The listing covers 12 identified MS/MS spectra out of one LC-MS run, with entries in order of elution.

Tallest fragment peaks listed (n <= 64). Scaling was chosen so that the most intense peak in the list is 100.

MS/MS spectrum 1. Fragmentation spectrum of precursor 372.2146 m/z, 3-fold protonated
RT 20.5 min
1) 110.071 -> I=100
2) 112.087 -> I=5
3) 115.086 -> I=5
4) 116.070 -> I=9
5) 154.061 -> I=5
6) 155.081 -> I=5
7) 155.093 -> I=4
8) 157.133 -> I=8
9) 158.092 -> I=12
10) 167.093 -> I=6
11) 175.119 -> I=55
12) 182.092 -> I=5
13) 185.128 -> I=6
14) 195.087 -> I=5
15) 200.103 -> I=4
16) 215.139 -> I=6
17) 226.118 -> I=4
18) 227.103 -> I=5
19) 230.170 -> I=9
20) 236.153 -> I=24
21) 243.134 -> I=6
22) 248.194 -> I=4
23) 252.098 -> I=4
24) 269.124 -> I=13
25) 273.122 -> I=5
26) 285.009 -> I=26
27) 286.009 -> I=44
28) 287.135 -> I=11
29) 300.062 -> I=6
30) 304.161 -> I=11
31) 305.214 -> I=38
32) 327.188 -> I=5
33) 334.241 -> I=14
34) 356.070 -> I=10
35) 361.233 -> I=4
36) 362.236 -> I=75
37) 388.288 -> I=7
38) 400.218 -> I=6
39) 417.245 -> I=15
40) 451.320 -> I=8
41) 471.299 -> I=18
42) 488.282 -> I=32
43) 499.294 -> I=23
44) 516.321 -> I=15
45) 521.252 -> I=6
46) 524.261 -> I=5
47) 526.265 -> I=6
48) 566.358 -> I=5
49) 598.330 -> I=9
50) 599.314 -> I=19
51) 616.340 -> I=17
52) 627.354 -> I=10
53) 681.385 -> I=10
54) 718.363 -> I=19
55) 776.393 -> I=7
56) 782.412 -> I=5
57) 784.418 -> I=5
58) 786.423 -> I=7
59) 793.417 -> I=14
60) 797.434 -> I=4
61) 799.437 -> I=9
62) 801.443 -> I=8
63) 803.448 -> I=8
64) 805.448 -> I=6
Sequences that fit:
  [+304.2071]-GHQALER 0.99
Peak labels:
m/z 110.071: immonium H
m/z 112.087: immonium R-NH3
m/z 157.133: int AL-CO
m/z 158.092: y1-NH3
m/z 175.119: y1
m/z 185.128: int AL
m/z 200.103: int QA
m/z 215.139: int LE-CO
m/z 243.134: int LE
m/z 287.135: y2-NH3
m/z 304.161: y2
m/z 305.214: tag ion
m/z 334.241: a1
m/z 362.236: b1
m/z 400.218: y3-NH3
m/z 417.245: y3
m/z 471.299: a2
m/z 488.282: y4
m/z 499.294: b2
m/z 598.330: y5-H2O
m/z 599.314: y5-NH3
m/z 616.340: y5
m/z 627.354: b3

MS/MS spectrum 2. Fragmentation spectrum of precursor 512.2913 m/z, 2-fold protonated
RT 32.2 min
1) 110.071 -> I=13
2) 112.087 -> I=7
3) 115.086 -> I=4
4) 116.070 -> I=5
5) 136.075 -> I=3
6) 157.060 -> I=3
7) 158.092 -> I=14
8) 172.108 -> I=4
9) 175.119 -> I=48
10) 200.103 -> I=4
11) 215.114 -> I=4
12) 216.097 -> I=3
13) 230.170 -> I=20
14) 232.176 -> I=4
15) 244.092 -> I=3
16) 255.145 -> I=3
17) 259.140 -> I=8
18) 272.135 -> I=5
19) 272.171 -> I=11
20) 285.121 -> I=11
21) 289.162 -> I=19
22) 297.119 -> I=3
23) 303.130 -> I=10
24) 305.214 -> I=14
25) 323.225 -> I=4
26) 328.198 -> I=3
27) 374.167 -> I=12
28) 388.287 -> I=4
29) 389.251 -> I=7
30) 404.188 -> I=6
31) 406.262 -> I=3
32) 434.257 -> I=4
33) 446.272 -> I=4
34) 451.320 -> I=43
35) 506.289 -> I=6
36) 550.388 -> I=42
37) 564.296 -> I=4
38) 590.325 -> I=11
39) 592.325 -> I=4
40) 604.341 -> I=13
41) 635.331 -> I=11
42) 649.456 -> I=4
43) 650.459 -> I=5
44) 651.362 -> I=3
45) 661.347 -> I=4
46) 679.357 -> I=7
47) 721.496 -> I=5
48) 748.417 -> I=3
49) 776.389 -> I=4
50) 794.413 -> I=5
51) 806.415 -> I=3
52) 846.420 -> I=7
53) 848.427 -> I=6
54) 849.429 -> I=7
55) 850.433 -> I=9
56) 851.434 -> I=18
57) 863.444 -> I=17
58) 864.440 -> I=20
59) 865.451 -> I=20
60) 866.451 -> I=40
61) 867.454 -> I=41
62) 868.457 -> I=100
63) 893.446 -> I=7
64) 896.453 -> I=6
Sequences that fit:
  [+304.2071]-ETGSLGR 0.85
Peak labels:
m/z 112.087: immonium R-NH3
m/z 158.092: y1-NH3
m/z 175.119: y1
m/z 215.114: y2-NH3
m/z 305.214: tag ion
m/z 328.198: y3-NH3
m/z 406.262: a1
m/z 434.257: b1
m/z 590.325: y6
m/z 592.325: b3
m/z 651.362: a4
m/z 661.347: b4-H2O
m/z 679.357: b4

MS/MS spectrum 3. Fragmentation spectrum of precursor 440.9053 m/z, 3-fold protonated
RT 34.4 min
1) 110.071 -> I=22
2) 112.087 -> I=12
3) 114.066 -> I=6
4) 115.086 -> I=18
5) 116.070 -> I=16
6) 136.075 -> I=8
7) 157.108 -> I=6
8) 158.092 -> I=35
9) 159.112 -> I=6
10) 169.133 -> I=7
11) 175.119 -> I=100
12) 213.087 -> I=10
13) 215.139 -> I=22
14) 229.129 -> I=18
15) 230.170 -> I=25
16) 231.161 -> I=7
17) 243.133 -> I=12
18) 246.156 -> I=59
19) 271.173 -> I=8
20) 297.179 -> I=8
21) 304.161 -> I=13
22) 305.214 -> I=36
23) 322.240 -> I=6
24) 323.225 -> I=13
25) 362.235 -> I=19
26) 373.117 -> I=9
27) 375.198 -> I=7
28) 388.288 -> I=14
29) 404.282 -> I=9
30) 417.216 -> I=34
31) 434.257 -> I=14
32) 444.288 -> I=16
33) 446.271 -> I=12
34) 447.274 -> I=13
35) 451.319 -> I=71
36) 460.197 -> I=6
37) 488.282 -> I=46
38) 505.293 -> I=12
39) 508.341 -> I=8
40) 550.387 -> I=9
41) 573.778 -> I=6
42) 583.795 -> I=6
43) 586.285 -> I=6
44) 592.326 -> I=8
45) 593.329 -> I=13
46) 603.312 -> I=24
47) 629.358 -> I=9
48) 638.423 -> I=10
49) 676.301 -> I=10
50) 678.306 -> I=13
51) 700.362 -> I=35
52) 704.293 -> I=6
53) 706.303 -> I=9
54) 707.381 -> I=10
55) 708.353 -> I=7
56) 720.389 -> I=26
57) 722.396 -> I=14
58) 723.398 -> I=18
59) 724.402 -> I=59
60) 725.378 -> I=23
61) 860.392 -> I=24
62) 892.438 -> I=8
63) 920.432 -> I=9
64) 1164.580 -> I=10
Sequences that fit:
  [+304.2071]-RC[+57.0215]PDLEAR 0.99
Peak labels:
m/z 112.087: immonium R-NH3
m/z 157.108: y1-H2O
m/z 158.092: y1-NH3
m/z 175.119: y1
m/z 229.129: y2-NH3
m/z 231.161: b1²⁺
m/z 246.156: y2
m/z 305.214: tag ion
m/z 373.117: int C[+57.0215]PD
m/z 375.198: y3
m/z 417.216: b4²⁺
m/z 488.282: y4
m/z 586.285: y5-NH3
m/z 603.312: y5
m/z 700.362: y6
m/z 860.392: y7

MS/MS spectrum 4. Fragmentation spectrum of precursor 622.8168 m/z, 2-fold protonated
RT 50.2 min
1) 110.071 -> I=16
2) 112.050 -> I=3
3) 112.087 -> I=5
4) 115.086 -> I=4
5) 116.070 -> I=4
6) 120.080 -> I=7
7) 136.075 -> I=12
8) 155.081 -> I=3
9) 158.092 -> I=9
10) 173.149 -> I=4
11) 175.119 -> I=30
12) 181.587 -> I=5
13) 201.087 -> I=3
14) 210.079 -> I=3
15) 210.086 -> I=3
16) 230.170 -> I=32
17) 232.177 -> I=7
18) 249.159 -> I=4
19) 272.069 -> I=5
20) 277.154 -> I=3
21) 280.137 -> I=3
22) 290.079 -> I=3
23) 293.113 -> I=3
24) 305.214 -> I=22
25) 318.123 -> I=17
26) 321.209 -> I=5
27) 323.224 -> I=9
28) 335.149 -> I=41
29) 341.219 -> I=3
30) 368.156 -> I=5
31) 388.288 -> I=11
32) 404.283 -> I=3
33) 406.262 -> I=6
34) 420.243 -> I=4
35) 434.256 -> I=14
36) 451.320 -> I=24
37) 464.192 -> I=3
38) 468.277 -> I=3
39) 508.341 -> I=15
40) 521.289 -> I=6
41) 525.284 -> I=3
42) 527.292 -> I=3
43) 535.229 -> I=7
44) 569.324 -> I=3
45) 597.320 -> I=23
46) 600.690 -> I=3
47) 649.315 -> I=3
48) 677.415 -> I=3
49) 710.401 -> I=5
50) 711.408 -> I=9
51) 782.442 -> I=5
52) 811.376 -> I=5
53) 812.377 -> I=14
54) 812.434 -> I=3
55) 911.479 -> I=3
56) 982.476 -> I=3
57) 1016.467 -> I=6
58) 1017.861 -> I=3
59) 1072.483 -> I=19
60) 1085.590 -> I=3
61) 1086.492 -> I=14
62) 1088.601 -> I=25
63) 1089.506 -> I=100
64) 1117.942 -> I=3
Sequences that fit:
  [+304.2071]-EYLAEC[+57.0215]R 0.99
Peak labels:
m/z 112.087: immonium R-NH3
m/z 136.075: immonium Y
m/z 158.092: y1-NH3
m/z 175.119: y1
m/z 305.214: tag ion
m/z 318.123: y2-NH3
m/z 335.149: y2
m/z 406.262: a1
m/z 434.256: b1
m/z 464.192: y3
m/z 535.229: y4
m/z 569.324: a2
m/z 597.320: b2
m/z 710.401: b3
m/z 811.376: y6

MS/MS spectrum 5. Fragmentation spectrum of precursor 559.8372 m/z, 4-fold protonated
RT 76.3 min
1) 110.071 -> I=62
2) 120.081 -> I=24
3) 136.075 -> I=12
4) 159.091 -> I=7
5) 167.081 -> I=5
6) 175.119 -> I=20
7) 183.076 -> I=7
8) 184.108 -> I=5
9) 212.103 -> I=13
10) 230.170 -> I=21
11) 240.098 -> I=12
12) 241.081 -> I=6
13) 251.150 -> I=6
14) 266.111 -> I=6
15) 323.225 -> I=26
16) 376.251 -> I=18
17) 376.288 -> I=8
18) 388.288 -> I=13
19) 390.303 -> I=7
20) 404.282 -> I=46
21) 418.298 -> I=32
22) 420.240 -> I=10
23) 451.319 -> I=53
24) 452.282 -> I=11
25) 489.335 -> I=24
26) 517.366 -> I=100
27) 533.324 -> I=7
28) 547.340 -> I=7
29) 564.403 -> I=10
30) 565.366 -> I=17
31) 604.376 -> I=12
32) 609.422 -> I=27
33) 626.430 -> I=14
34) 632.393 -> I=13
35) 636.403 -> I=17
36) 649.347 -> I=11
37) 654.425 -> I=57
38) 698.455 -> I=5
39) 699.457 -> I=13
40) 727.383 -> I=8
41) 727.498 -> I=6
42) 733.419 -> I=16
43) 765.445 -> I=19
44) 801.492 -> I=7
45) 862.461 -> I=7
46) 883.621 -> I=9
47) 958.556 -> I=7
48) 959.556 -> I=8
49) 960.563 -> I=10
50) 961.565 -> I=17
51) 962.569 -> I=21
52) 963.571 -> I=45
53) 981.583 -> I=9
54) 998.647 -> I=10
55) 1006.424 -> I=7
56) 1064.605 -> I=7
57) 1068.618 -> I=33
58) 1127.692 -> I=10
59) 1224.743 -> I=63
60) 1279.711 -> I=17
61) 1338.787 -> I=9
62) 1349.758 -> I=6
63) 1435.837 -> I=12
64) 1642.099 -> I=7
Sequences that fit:
  [+304.2071]-VLHFPNPEDK[+304.2071]K[+304.2071] 0.99
Peak labels:
m/z 110.071: immonium H
m/z 120.081: immonium F
m/z 184.108: int PN-CO
m/z 212.103: int PN
m/z 251.150: int LH
m/z 376.288: a1
m/z 404.282: b1
m/z 451.319: y1
m/z 517.366: b2
m/z 626.430: a3
m/z 654.425: b3
m/z 801.492: b4
m/z 883.621: y2
m/z 998.647: y3
m/z 1127.692: y4
m/z 1224.743: y5
m/z 1338.787: y6
m/z 1435.837: y7

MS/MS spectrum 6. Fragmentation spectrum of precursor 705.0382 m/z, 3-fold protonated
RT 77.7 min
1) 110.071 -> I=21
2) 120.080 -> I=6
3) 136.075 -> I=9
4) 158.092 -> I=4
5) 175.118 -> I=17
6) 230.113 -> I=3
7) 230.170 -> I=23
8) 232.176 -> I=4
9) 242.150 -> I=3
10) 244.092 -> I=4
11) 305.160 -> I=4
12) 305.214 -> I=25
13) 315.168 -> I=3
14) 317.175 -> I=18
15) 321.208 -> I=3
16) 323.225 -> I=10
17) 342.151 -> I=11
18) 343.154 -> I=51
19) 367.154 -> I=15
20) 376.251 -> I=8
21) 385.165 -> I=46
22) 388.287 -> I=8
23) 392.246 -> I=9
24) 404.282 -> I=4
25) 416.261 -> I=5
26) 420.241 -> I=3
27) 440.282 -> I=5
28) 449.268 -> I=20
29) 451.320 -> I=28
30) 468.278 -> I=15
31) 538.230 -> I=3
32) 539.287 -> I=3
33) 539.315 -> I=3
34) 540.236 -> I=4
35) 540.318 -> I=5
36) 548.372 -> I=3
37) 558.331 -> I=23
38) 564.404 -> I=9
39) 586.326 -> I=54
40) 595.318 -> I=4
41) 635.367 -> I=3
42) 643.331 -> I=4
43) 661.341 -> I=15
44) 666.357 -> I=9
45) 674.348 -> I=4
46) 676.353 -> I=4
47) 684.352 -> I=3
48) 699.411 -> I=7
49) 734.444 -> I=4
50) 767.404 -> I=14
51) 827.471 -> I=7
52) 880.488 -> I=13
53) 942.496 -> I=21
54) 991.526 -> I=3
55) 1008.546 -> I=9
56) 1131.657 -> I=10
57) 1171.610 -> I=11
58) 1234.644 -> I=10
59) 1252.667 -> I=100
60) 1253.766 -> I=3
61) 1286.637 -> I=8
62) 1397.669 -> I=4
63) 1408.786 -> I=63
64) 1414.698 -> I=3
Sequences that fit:
  [+304.2071]-SGHIQDYQITASSVFR 0.99
Peak labels:
m/z 110.071: immonium H
m/z 120.080: immonium F
m/z 136.075: immonium Y
m/z 158.092: y1-NH3
m/z 175.118: y1
m/z 305.160: y2-NH3
m/z 305.214: tag ion
m/z 392.246: b1
m/z 449.268: b2
m/z 558.331: a3
m/z 586.326: b3
m/z 595.318: y5
m/z 666.357: y6
m/z 699.411: b4
m/z 767.404: y7
m/z 827.471: b5
m/z 880.488: y8
m/z 942.496: b6
m/z 991.526: y9-NH3
m/z 1008.546: y9
m/z 1171.610: y10
m/z 1286.637: y11
m/z 1397.669: y12-NH3
m/z 1414.698: y12

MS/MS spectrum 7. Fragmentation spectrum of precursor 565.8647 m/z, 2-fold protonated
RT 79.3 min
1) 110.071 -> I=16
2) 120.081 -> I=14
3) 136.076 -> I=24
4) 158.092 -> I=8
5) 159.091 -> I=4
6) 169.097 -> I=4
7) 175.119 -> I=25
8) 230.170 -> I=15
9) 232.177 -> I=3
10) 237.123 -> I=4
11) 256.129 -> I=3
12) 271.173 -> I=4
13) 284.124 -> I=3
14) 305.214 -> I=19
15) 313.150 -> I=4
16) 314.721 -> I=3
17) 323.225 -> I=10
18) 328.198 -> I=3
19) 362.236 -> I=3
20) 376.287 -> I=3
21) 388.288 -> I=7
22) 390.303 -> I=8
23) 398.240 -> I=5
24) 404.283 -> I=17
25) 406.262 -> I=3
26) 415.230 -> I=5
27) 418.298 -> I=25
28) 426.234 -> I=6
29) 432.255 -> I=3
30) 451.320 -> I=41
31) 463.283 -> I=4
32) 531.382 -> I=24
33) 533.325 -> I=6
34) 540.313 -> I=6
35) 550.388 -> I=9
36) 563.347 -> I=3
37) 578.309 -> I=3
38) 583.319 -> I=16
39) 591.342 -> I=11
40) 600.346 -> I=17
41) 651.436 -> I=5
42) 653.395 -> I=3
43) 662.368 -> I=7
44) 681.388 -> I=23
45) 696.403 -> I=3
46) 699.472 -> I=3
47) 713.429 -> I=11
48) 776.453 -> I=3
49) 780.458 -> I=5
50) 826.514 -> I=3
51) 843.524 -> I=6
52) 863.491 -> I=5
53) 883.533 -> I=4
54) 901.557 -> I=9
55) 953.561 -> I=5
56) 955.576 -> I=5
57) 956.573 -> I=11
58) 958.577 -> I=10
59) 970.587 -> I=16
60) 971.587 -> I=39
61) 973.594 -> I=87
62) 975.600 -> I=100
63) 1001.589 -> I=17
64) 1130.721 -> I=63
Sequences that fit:
  [+304.2071]-LLPASGLR 0.99
Peak labels:
m/z 158.092: y1-NH3
m/z 175.119: y1
m/z 271.173: y2-NH3
m/z 305.214: tag ion
m/z 328.198: y3-NH3
m/z 390.303: a1
m/z 415.230: y4-NH3
m/z 418.298: b1
m/z 432.255: y4
m/z 531.382: b2
m/z 583.319: y6-NH3
m/z 600.346: y6
m/z 696.403: y7-NH3
m/z 699.472: b4
m/z 713.429: y7
m/z 843.524: b6
m/z 1130.721: parent

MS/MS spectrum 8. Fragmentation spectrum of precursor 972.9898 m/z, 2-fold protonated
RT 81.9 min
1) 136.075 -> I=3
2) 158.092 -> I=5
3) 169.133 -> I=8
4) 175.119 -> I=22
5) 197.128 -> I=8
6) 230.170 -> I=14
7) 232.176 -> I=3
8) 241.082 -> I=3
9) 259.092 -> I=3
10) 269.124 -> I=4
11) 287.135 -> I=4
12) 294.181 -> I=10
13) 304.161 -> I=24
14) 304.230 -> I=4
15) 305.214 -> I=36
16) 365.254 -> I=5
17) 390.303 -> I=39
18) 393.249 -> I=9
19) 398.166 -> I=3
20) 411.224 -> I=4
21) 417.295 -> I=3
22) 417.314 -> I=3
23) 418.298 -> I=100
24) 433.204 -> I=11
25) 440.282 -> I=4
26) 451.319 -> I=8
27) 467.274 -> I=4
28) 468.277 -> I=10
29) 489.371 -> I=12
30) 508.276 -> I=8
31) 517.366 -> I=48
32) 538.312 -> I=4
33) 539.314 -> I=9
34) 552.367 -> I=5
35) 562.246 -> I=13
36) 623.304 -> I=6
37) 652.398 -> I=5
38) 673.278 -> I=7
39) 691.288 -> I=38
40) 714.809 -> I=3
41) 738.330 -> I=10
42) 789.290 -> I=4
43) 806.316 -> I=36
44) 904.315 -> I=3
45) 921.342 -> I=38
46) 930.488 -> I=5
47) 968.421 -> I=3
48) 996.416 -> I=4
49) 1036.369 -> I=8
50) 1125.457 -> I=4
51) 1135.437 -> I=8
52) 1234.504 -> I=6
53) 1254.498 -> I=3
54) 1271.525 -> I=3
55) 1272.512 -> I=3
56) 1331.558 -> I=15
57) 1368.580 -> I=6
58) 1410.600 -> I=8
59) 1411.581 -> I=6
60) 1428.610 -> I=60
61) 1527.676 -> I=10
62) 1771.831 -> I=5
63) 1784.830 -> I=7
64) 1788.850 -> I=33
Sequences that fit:
  [+304.2071]-LVPPVVDDDEEEER 0.99
Peak labels:
m/z 158.092: y1-NH3
m/z 169.133: int VP-CO
m/z 175.119: y1
m/z 197.128: int VP
m/z 241.082: int EE-H2O
m/z 259.092: int EE
m/z 287.135: y2-NH3
m/z 294.181: int VPP
m/z 304.161: y2
m/z 305.214: tag ion
m/z 390.303: a1
m/z 393.249: int VPPV
m/z 411.224: int PVVD
m/z 418.298: b1
m/z 433.204: y3
m/z 489.371: a2
m/z 508.276: int PPVVD
m/z 517.366: b2
m/z 562.246: y4
m/z 623.304: int PPVVDD
m/z 673.278: y5-H2O
m/z 691.288: y5
m/z 714.809: y12²⁺
m/z 789.290: y6-NH3
m/z 806.316: y6
m/z 904.315: y7-NH3
m/z 921.342: y7
m/z 1036.369: y8
m/z 1135.437: y9
m/z 1234.504: y10
m/z 1331.558: y11
m/z 1410.600: y12-H2O
m/z 1411.581: y12-NH3
m/z 1428.610: y12
m/z 1527.676: y13

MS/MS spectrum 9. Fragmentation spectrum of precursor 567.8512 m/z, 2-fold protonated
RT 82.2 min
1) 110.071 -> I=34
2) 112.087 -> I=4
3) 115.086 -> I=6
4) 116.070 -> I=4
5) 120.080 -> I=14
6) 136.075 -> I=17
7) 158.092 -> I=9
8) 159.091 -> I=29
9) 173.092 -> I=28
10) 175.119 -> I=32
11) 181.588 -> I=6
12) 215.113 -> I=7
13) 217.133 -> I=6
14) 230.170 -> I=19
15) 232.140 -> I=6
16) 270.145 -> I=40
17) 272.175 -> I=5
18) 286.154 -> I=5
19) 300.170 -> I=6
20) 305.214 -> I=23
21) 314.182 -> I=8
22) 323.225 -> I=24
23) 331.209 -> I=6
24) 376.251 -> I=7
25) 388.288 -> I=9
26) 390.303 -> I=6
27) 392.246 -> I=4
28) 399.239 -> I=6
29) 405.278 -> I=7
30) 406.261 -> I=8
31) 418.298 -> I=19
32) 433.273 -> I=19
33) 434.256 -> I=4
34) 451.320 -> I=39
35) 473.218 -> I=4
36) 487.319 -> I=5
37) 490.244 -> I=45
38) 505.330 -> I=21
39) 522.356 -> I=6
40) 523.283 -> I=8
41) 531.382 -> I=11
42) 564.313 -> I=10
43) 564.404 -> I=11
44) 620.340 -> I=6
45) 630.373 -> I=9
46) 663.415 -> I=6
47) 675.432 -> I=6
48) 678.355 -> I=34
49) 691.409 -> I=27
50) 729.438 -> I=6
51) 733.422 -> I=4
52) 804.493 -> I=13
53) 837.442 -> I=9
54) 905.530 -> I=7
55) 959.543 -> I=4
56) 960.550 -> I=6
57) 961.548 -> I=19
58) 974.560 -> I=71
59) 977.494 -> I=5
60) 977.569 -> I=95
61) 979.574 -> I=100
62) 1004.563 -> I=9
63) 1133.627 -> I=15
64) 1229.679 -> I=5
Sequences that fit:
  [+304.2071]-TVWIVGR 0.99
Peak labels:
m/z 112.087: immonium R-NH3
m/z 158.092: y1-NH3
m/z 159.091: immonium W
m/z 175.119: y1
m/z 215.113: y2-NH3
m/z 232.140: y2
m/z 305.214: tag ion
m/z 314.182: y3-NH3
m/z 331.209: y3
m/z 406.261: b1
m/z 487.319: b2-H2O
m/z 505.330: b2
m/z 630.373: y5
m/z 663.415: a3
m/z 691.409: b3
m/z 729.438: y6
m/z 804.493: b4

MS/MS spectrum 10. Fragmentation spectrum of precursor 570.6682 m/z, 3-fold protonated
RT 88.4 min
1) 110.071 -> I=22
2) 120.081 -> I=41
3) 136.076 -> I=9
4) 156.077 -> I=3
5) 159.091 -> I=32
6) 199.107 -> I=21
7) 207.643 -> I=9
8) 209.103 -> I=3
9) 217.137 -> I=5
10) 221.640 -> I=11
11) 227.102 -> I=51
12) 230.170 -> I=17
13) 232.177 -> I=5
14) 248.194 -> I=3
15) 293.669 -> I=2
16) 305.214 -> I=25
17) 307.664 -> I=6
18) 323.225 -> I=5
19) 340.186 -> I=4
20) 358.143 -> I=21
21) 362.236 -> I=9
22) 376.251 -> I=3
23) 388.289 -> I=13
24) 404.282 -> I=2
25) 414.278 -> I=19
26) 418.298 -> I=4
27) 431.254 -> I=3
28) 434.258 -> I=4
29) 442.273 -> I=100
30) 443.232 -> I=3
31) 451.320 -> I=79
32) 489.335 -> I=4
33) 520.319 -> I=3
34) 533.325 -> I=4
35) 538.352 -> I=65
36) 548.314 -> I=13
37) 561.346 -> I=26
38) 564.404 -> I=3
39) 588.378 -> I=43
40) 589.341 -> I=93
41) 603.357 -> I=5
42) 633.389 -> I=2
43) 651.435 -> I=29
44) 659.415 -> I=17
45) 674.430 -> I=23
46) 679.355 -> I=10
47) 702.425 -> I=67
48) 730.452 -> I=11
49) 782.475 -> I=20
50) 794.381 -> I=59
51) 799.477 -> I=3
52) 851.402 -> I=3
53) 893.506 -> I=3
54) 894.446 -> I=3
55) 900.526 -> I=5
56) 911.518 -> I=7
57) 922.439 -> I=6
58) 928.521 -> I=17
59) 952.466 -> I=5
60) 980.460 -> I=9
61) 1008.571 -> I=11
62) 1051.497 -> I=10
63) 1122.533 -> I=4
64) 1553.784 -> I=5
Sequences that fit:
  [+304.2071]-HFLPEMLSK[+304.2071] 0.99
Peak labels:
m/z 110.071: immonium H
m/z 120.081: immonium F
m/z 199.107: int PE-CO
m/z 221.640: b1²⁺
m/z 227.102: int PE
m/z 305.214: tag ion
m/z 340.186: int LPE
m/z 358.143: int PEM
m/z 414.278: a1
m/z 442.273: b1
m/z 451.320: y1
m/z 538.352: y2
m/z 561.346: a2
m/z 589.341: b2
m/z 651.435: y3
m/z 674.430: a3
m/z 702.425: b3
m/z 782.475: y4
m/z 799.477: b4
m/z 893.506: y5-H2O
m/z 900.526: a5
m/z 911.518: y5
m/z 928.521: b5
m/z 1008.571: y6
Likely interfering peptide: [+304.2071]-GWMDWAAHK[+304.2071]/3 at m/z 570.64, with b2 548.314, y2 588.378, y3 659.415, b3 679.355, y4 730.452, b4 794.381, b5 980.460, b6 1051.497, b7 1122.533

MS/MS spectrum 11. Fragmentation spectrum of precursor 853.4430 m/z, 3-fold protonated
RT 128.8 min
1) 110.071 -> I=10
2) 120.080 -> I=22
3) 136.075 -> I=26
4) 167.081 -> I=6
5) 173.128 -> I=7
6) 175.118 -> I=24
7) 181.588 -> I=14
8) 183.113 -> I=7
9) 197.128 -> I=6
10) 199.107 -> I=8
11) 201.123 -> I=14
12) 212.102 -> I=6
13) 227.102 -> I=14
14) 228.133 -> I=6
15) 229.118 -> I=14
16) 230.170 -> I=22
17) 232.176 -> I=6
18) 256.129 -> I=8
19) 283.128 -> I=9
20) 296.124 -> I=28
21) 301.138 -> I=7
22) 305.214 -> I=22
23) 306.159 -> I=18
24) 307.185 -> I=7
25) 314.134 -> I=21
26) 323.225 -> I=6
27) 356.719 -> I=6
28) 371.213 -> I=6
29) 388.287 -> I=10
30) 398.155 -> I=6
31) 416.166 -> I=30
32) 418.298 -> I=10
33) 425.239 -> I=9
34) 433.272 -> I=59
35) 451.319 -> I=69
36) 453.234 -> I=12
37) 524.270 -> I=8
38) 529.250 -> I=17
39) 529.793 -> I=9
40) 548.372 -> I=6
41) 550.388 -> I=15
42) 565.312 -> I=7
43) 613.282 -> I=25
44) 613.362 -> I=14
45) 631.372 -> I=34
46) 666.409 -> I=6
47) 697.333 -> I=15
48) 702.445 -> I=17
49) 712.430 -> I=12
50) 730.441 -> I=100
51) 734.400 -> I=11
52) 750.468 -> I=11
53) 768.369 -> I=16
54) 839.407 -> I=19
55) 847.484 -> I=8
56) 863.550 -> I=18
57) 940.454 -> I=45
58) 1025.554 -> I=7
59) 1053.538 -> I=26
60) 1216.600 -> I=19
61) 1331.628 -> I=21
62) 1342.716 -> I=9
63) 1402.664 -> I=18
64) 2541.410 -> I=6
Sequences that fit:
  [+304.2071]-QPTVPESLADYITAAYVEMR 0.99
Peak labels:
m/z 136.075: immonium Y
m/z 173.128: int TV-CO
m/z 175.118: y1
m/z 183.113: int TV-H2O
m/z 197.128: int VP
m/z 199.107: int PT
m/z 201.123: int TV
m/z 227.102: int PE
m/z 229.118: int VE
m/z 296.124: int PES-H2O
m/z 305.214: tag ion
m/z 306.159: y2
m/z 314.134: int PES
m/z 433.272: b1
m/z 524.270: int PTVPE
m/z 613.282: int PESLAD
m/z 613.362: b3-H2O
m/z 631.372: b3
m/z 697.333: y5
m/z 702.445: a4
m/z 712.430: b4-H2O
m/z 730.441: b4
m/z 768.369: y6
m/z 839.407: y7
m/z 940.454: y8
m/z 1025.554: b7-H2O
m/z 1053.538: y9
m/z 1216.600: y10
m/z 1331.628: y11
m/z 1342.716: b10
m/z 1402.664: y12

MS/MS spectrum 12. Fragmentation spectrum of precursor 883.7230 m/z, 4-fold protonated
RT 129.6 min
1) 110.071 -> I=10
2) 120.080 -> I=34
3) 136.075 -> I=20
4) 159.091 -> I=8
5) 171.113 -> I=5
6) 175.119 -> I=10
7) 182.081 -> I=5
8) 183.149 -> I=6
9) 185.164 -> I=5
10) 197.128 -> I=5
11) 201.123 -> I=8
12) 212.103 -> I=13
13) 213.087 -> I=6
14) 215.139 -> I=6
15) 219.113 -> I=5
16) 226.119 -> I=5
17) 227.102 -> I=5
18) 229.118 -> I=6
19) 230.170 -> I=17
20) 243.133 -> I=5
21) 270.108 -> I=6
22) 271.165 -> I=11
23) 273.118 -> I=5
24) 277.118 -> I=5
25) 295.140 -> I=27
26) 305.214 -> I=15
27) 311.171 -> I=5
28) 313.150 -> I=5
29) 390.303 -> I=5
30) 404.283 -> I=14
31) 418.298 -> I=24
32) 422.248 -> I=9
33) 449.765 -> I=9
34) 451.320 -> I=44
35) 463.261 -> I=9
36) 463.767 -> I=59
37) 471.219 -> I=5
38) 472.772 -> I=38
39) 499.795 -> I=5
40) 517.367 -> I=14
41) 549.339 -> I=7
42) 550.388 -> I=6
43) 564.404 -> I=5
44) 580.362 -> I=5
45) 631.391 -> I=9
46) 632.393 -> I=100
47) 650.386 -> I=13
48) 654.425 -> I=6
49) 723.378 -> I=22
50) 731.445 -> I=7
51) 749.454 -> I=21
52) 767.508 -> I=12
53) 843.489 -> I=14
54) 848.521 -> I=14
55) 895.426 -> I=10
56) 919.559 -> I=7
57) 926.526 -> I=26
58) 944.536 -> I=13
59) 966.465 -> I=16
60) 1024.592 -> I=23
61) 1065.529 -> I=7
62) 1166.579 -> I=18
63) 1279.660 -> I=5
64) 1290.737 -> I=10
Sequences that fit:
  [+304.2071]-LMTVVAGPDPVNTTFLNFMAVQDDTVK[+304.2071] 0.90
Peak labels:
m/z 120.080: immonium F
m/z 226.119: int AGP
m/z 270.108: int GPD
m/z 305.214: tag ion
m/z 311.171: int PVN
m/z 390.303: a1
m/z 418.298: b1
m/z 451.320: y1
m/z 549.339: b2
m/z 550.388: y2
m/z 650.386: b3
m/z 731.445: b4-H2O
m/z 749.454: b4
m/z 848.521: b5
m/z 919.559: b6

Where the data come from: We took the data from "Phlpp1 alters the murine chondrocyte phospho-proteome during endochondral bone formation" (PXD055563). Organism: Mus musculus. The sample: material: chondrocytes; extract: total protein (unenriched); fraction: 05. The protease used was trypsin. Acquisition instrument: Orbitrap Fusion Lumos.